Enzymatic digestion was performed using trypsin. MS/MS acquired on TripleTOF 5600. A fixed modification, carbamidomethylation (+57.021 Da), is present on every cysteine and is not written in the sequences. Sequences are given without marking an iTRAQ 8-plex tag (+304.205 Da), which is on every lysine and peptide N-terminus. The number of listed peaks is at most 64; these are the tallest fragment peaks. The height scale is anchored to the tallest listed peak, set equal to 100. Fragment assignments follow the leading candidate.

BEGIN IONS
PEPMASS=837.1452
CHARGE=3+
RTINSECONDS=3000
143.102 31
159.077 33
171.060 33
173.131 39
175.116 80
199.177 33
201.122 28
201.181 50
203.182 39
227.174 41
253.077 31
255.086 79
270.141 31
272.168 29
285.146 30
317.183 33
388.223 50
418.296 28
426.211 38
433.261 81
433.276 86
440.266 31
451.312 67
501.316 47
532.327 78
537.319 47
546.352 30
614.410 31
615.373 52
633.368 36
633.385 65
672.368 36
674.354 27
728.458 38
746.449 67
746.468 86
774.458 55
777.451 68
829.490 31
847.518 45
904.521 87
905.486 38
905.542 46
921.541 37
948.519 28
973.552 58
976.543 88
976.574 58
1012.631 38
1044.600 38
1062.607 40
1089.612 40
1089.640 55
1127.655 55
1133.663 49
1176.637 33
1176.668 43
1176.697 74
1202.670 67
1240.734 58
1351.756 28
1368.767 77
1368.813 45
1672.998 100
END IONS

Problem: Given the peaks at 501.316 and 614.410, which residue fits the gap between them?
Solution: The distance between the peaks is 113.094, which fits the residue mass of leucine or isoleucine (L/I), 113.084.

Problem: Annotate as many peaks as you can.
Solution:
* 175.12 = y1
* 388.22 = y3
* 433.28 = b1
* 501.32 = y4
* 614.41 = y5
* 615.37 = b3-H2O
* 633.39 = b3
* 728.46 = b4-H2O
* 746.47 = b4
* 777.45 = y6
* 847.52 = b5
* 973.55 = b7-H2O
* 976.54 = y8
* 1044.60 = b8-H2O
* 1062.61 = b8
* 1089.64 = y9
* 1133.66 = b9
* 1176.67 = y10
* 1202.67 = b10-H2O

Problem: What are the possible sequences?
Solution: QVTITGSAASISLAQYLINVR, probability 0.99

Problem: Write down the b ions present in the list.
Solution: b1, b3, b4, b5, b8 and b9.